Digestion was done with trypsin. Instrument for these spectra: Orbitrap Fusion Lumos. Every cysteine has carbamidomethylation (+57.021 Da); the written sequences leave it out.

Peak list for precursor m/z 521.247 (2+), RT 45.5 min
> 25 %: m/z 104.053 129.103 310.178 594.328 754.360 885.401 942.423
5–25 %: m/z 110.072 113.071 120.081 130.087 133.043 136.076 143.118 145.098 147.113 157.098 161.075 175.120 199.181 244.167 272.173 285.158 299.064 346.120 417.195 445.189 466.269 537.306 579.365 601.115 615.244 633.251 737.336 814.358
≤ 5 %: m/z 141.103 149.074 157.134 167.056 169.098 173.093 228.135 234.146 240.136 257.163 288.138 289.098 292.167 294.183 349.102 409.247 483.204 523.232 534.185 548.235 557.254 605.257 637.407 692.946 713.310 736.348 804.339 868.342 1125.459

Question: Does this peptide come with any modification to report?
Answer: None to report.

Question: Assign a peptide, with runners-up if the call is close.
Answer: VGMCGAGVYK - 0.99

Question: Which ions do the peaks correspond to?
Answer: 754.360 y7, 942.423 y9, 594.328 y6, 104.053 Imm-M, 310.178 y2, 885.401 y8, 129.103 a2, 147.113 y1, 136.076 Imm-Y, 466.269 y4, 157.098 b2, 133.043 Imm-C(cam), 737.336 y7-NH3, 346.120 int. CGAG, 130.087 y1-NH3, 537.306 y5, 633.251 b7, 285.158 int. GAGV, 615.244 b7-H2O, 228.135 int. AGV, 409.247 y3, 605.257 a7, 289.098 int. CGA, 349.102 int. GMC, 288.138 b3, 292.167 y2-H2O

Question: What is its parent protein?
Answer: MORN repeat-containing protein 5 (g.29835, A0A1B6EN50, Cuerna arida), residues 81 to 90.

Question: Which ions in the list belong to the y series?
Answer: y1, y2, y3, y4, y5, y6, y7, y8 and y9.

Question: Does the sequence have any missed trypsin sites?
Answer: None were missed.